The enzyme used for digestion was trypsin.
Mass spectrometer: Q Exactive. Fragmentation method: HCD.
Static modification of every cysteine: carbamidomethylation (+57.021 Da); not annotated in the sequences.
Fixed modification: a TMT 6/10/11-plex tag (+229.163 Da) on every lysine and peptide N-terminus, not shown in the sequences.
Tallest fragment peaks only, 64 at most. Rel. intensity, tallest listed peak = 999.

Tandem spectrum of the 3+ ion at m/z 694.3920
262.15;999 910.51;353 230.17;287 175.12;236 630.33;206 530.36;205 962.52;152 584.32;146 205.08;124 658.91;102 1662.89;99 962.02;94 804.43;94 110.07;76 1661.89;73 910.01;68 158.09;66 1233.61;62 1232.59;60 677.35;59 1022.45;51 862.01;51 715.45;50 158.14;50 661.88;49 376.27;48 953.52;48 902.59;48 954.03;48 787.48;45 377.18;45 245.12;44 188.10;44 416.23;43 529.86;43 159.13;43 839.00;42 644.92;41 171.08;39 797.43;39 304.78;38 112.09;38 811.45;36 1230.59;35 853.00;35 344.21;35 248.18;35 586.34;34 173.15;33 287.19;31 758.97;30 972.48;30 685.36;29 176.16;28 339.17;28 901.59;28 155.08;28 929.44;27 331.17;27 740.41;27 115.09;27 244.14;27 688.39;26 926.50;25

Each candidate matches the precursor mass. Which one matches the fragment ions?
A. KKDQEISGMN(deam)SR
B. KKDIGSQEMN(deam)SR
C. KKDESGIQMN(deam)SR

Chosen: A (KKDQEISGMN(deam)SR).

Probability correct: 99%
Peak assignments: {"112.09": "Imm-R-NH3", "158.09": "y1-NH3", "175.12": "y1", "230.17": "cleaved tag", "244.14": "y2-H2O", "245.12": "y2-NH3", "262.15": "y2", "377.18": "y3", "530.36": "b3++", "658.91": "b5++", "688.39": "p-H2O+++", "715.45": "b6++", "758.97": "b7++", "787.48": "b8++", "853.00": "b9++", "910.51": "b10++", "954.03": "b11++", "1022.45": "y9"}